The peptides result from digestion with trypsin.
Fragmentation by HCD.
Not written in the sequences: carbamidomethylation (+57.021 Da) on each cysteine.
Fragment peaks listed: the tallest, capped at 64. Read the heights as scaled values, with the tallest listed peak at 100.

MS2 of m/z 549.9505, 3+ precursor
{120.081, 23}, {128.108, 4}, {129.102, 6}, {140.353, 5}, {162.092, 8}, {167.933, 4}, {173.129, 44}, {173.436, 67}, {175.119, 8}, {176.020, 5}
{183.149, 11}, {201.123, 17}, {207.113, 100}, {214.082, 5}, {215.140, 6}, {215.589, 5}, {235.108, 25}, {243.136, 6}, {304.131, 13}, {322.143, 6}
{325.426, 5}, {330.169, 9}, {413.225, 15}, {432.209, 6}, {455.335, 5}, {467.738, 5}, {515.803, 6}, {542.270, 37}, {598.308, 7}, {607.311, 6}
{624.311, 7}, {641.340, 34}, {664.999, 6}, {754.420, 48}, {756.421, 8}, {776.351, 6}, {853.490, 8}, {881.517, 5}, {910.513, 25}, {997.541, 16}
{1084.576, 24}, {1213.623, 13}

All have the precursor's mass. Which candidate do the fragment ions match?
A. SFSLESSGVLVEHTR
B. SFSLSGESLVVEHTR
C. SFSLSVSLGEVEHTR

Which one? A, SFSLESSGVLVEHTR. The b and y ion matches total 14 for A, 10 for B and 9 for C.

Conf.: secure
Matched peaks: immonium F at 120.081 | SL-CO internal at 173.129 | y1 at 175.119 | SL internal at 201.123 | y3(2+) at 207.113 | LE-CO internal at 215.140 | b2 at 235.108 | LE internal at 243.136 | b3-H2O at 304.131 | b3 at 322.143 | SLE internal at 330.169 | y3 at 413.225 | y4 at 542.270 | y11-H2O(2+) at 598.308 | y11(2+) at 607.311 | y5-NH3 at 624.311 | y5 at 641.340 | y6 at 754.420 | y7 at 853.490 | y8 at 910.513 | y9 at 997.541 | y10 at 1084.576 | y11 at 1213.623